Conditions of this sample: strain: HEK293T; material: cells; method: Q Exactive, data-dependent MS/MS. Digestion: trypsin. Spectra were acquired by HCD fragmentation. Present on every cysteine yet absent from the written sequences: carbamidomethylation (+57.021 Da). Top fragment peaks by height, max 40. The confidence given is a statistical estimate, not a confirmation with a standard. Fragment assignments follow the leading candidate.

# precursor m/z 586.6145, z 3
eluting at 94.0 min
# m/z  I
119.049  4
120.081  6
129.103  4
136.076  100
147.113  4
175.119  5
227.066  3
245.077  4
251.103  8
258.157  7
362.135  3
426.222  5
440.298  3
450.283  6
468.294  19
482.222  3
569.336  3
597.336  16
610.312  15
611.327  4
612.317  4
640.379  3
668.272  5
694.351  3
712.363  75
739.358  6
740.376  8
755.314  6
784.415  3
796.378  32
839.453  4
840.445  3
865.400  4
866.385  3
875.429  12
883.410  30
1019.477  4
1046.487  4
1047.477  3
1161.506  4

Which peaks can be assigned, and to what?
y1 147.113 | y3 450.283 | y4 610.312 | y5 739.358 | y6 796.378 | y7 883.410 | y9 1161.506 | b2 258.157 | b4 468.294 | b5 597.336 | b6 712.363 | b7 875.429 | b9 1019.477 | y1-H2O 129.103 | y7-H2O 865.400 | y7-NH3 866.385 | b6-H2O 694.351 | a4 440.298 | int ED-H2O 227.066 | int ED 245.077 | int YS 251.103 | imm. F 120.081 | imm. Y 136.076

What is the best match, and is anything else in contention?
* RTPLEDYSGECFRK | 0.99

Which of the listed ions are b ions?
b2, b4, b5, b6, b7 and b9.

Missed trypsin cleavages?
The peptide has 2, after R1 and R13.

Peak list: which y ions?
y1, y3, y4, y5, y6, y7 and y9.